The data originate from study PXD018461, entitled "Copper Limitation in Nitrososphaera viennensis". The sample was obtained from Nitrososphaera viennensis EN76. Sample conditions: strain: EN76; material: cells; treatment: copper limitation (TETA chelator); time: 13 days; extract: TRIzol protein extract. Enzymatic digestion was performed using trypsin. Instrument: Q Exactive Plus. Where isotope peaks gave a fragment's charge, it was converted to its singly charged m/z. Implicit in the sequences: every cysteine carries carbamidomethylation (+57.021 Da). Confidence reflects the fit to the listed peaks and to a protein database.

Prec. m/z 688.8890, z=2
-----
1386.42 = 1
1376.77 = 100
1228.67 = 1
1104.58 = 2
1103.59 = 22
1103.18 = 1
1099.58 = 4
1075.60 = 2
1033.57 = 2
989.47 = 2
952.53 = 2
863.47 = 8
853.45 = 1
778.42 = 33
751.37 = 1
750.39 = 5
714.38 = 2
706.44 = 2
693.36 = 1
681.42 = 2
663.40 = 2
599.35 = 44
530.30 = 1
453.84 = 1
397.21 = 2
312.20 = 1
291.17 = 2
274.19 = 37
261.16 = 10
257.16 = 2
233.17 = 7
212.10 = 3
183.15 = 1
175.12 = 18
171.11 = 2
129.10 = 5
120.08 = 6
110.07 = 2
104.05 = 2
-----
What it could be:
1) LFFVRDPVEVR (0.99)
Error: +1.6 ppm
Bonds covered: 5 of 10
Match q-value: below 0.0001
Protein's organism: Nitrososphaera viennensis
Measured neutral mass: 1375.763 Da
Stretches of unproven order: L1-F2, F3-R5, P7-E9
Peak labels: p = 1376.77 | y5 = 599.35 | y2 = 274.19 | b6 = 778.42 | b9 = 1103.59 | y1 = 175.12 | b2 = 261.16 | a2 = 233.17 | imm F = 120.08 | y9-NH3 = 1099.58 | y2-NH3 = 257.16 | b5 = 663.40 | a9 = 1075.60 | y6 = 714.38 | y8-NH3 = 952.53 | y7-NH3 = 853.45